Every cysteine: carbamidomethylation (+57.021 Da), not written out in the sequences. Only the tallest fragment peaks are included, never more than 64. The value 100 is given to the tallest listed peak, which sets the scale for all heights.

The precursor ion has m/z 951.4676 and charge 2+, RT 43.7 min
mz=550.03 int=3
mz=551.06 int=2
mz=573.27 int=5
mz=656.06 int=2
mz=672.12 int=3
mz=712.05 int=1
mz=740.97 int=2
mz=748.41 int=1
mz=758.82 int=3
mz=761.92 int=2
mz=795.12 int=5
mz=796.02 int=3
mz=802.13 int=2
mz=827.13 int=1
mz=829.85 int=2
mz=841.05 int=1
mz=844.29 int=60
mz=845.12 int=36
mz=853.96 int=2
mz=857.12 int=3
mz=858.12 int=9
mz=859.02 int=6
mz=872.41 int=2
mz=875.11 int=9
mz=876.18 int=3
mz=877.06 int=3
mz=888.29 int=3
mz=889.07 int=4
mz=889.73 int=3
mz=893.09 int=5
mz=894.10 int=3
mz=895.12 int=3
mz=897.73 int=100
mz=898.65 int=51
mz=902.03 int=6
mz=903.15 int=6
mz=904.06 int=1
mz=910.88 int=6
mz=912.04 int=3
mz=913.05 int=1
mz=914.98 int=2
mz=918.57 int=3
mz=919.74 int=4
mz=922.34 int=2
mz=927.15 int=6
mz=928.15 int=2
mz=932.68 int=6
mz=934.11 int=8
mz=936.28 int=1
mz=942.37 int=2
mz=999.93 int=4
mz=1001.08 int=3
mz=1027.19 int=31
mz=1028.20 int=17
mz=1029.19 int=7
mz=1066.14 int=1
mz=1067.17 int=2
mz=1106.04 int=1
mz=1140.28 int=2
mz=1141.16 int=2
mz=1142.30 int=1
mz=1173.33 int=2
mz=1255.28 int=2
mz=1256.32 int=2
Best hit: VSANM[Oxidation]QDIPEEVGQIQK 90%
Chemical formula: C79H132N22O30S
Precursor mass error: +0.3 ppm
Bond coverage: 4 of 16
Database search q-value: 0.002
Order taken from the database: V1-D7, P9-E11, G13-K17
Marked peaks: y9 = 1027.19; y9 isotope = 1028.20; b8-NH3 or y15²⁺ = 858.12; b8 = 875.11; y5 = 573.27; b8 isotope = 876.18; b8-H2O = 857.12; y6 = 672.12; y10 = 1140.28

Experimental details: Digestion enzyme: trypsin. The method of fragmentation was CID. Fragment masses are of low resolution, good to about 0.5 m/z.